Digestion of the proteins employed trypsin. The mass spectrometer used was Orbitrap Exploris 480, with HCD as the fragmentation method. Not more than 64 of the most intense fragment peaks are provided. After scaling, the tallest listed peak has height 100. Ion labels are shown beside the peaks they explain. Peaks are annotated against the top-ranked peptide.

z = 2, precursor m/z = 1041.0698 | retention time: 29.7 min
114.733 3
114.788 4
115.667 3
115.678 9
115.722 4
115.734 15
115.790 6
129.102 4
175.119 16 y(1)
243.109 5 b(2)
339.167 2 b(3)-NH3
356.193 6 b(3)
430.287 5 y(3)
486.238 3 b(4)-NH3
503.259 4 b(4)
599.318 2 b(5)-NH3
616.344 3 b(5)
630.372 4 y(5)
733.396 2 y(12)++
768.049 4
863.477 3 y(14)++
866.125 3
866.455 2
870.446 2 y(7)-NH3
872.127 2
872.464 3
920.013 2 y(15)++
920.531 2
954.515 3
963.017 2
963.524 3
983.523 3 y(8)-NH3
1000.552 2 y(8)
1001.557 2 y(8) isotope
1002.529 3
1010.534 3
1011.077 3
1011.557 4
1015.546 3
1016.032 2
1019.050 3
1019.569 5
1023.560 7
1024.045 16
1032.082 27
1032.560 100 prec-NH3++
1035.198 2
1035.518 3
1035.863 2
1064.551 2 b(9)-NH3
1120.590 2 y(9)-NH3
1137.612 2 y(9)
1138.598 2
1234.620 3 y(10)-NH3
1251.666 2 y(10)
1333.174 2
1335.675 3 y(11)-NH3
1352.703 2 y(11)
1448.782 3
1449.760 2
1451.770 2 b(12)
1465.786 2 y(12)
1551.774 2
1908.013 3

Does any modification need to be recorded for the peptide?
No, none to report.

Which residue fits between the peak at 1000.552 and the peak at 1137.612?
The difference is 137.060, which corresponds to histidine (H), residue mass 137.059.

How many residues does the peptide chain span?
Number of residues: 17.

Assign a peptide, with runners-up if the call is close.
#1 QNIFILTNHLQEAEVRR - 0.99

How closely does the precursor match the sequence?
We calculate m/z 1041.0662, so the error is +3.5 ppm.